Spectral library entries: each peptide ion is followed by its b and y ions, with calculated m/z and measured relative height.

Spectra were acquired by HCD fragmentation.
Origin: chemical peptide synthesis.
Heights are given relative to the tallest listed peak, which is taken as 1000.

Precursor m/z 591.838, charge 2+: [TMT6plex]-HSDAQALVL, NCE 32
231.170 ... 60 "y2"
384.696 ... 530 "b5²⁺"
420.214 ... 1000 "b6²⁺"
476.756 ... 80 "b7²⁺"
569.288 ... 20 "b3"
640.325 ... 30 "b4"
768.384 ... 40 "b5"
839.421 ... 180 "b6"
952.505 ... 110 "b7"

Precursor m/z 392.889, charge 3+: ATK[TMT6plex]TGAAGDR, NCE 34
173.092 ... 130 "b2"
175.119 ... 690 "y1"
347.167 ... 390 "y3"
418.204 ... 1000 "y4"
489.242 ... 680 "y5"
502.788 ... 860 "y8²⁺"
530.350 ... 320 "b3"
546.263 ... 970 "y6"
553.312 ... 150 "y9²⁺"
647.311 ... 350 "y7"

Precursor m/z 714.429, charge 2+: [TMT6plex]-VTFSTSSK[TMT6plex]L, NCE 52
329.239 ... 1000 "b1"
430.286 ... 470 "b2"
489.360 ... 70 "y2"
576.392 ... 60 "y3"
577.355 ... 130 "b3"
663.424 ... 60 "y4"
664.387 ... 100 "b4"
764.472 ... 20 "y5"
765.434 ... 30 "b5"
851.504 ... 20 "y6"
852.466 ... 10 "b6"

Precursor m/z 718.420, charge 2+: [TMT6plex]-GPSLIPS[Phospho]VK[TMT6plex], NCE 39
287.192 ... 300 "b1"
376.276 ... 470 "y1"
384.244 ... 30 "b2"
471.276 ... 260 "b3"
475.344 ... 230 "y2"
584.361 ... 1000 "b4"
697.445 ... 800 "b5"
794.497 ... 10 "b6"